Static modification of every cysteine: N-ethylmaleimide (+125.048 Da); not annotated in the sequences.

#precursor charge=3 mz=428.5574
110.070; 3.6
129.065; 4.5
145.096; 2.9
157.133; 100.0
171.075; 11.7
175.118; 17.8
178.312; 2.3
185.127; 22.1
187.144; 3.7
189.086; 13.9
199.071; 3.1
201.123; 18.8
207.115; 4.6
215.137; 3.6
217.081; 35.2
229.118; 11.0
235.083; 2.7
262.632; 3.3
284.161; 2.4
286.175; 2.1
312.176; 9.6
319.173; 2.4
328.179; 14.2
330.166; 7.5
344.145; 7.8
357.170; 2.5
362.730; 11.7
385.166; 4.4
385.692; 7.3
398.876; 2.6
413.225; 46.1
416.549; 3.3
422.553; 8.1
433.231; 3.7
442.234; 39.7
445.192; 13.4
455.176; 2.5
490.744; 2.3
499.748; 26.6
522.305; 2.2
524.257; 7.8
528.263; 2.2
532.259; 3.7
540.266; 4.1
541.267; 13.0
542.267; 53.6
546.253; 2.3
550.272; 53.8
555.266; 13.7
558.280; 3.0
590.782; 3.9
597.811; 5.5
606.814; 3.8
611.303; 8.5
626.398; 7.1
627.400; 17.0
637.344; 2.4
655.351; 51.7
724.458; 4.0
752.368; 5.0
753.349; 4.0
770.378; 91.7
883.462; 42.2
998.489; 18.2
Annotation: 175.118 = y1; 312.176 = y2; 413.225 = y3; 207.115 = y3^2; 542.267 = y4; 655.351 = y5; 328.179 = y5^2; 770.378 = y6; 385.692 = y6^2; 883.462 = y7; 442.234 = y7^2; 998.489 = y8; 499.748 = y8^2; 550.272 = y9^2; 606.814 = y10^2; 185.127 = b2; 286.175 = b3; 524.257 = y4-H2O; 262.632 = y4-H2O^2; 637.344 = y5-H2O; 319.173 = y5-H2O^2; 752.368 = y6-H2O; 753.349 = y6-NH3; 433.231 = y7-H2O^2; 490.744 = y8-H2O^2; 541.267 = y9-H2O^2; 597.811 = y10-H2O^2; 611.303 = b6-H2O; 157.133 = a2; 422.553 = parent-H2O^3; 187.144 = internal LT-CO; 189.086 = internal TD-CO; 199.071 = internal TD-H2O; 201.123 = internal DL-CO; 215.137 = internal LT; 217.081 = internal TD; 229.118 = internal DL; 330.166 = internal LTD; 344.145 = internal DLD; 445.192 = internal TDLD; 110.070 = Imm-H
Top hit: ALTDLDLETHR (prob. 0.99)
Calculated monoisotopic mass: 1282.6517 Da; Error: -1.1 ppm; Share of listed intensity explained: 87%; Bonds covered: 10 of 10; Observed mass: 1282.650 Da; Residues the ladder does not order: none

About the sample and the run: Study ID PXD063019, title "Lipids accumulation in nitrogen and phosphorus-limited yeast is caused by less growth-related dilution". Organisms in this study: Yarrowia lipolytica and Rhodotorula toruloides. Digestion of the proteins employed trypsin. Ion dissociation was performed by HCD.